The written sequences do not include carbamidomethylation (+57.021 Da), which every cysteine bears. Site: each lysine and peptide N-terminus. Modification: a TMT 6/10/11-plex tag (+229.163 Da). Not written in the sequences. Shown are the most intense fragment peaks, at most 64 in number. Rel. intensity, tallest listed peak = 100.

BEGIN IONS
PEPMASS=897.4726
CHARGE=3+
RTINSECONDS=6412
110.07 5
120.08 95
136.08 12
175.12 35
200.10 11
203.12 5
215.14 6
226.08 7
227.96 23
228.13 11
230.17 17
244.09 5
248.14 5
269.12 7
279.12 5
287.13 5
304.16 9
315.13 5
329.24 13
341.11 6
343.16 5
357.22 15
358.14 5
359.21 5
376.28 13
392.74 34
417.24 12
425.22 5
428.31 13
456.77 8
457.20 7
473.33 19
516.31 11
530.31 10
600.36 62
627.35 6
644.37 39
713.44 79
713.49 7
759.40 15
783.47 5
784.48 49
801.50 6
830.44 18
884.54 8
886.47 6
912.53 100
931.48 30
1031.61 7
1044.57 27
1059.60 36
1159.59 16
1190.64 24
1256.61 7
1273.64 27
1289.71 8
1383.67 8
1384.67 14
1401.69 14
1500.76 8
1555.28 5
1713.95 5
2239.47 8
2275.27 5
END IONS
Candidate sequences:
1) VVGDLAQFMVQNDLTADQVLER - 99%
Formula: C114[13C]4H193N30[15N]O38S | Error: +0.4 ppm | Residues whose order the peaks leave open: G3-D4
Marked peaks:
175.12	y1
304.16	y2
417.24	y3
516.31	y4
644.37	y5
759.40	y6
830.44	y7
931.48	y8
1044.57	y9
1159.59	y10
1273.64	y11
1401.69	y12
1500.76	y13
329.24	b1
428.31	b2
600.36	b4
713.44	b5
784.48	b6
912.53	b7
1059.60	b8
1190.64	b9
1289.71	b10
287.13	y2-NH3
627.35	y5-NH3
1256.61	y11-NH3
1383.67	y12-H2O
1384.67	y12-NH3
884.54	a7
1031.61	a8
200.10	internal AQ
215.14	internal LT
228.13	internal VQ
244.09	internal DQ
279.12	internal FM
315.13	internal ADQ
343.16	internal NDL
358.14	internal QND
457.20	internal VQND
120.08	F immonium
230.17	tag ion

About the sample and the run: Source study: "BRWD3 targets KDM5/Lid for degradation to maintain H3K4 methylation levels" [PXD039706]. In terms of species, the sample is from Drosophila melanogaster. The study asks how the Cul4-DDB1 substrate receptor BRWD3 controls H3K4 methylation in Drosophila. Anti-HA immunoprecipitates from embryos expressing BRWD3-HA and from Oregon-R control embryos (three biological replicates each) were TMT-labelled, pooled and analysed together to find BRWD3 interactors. The proteins were cleaved with trypsin. Fragment spectra were generated by HCD and measured on Orbitrap Fusion.